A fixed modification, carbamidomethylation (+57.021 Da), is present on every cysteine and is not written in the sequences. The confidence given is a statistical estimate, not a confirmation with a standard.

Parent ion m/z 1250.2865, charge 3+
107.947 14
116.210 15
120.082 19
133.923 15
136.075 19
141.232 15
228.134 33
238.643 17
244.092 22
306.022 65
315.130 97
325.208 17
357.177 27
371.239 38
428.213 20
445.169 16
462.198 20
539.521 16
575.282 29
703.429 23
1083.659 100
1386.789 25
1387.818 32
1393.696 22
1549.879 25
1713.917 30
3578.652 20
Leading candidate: INEAFIEM[Oxidation]ATTEDAQAAVDYYTTTPALVFGKPVR [90%]
Precursor mass error: +0.9 ppm; Share of listed intensity explained: 63%; Backbone bonds with an ion: 9 of 33; Protein: Matrin-3 (MATR3, P43243); Residues: 434-467; Species: Homo sapiens; Order not fixed by the main ion series: I1-N2, I6-Y20, P25-V28, F29-K31, P32-R34
Identified fragments:
107.947 14 ?
116.210 15 ?
120.082 19 imm F
133.923 15 ?
136.075 19 imm Y
141.232 15 ?
228.134 33 b_2
238.643 17 ?
244.092 22 internal-NE
306.022 65 ?
315.130 97 internal-NEA
325.208 17 ?
357.177 27 b_3
371.239 38 y_3
428.213 20 b_4
445.169 16 ?
462.198 20 internal-NEAF
539.521 16 ?
575.282 29 b_5
703.429 23 y_6
1083.659 100 y_10
1386.789 25 y_13
1387.818 32 ?
1393.696 22 ?
1549.879 25 y_14
1713.917 30 ?
3578.652 20 ?

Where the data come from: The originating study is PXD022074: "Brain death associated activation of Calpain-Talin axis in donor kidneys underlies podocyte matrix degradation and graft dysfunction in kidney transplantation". The sample was obtained from Homo sapiens. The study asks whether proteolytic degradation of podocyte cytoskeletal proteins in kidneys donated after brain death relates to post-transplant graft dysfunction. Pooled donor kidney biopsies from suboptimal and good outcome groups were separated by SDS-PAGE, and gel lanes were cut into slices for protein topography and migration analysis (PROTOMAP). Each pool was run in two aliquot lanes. The sample: run type: fraction series; material: kidney cortex biopsy, pooled; fraction: gel slice 07. Protease used: trypsin. What were the spectra measured on? Q Exactive HF.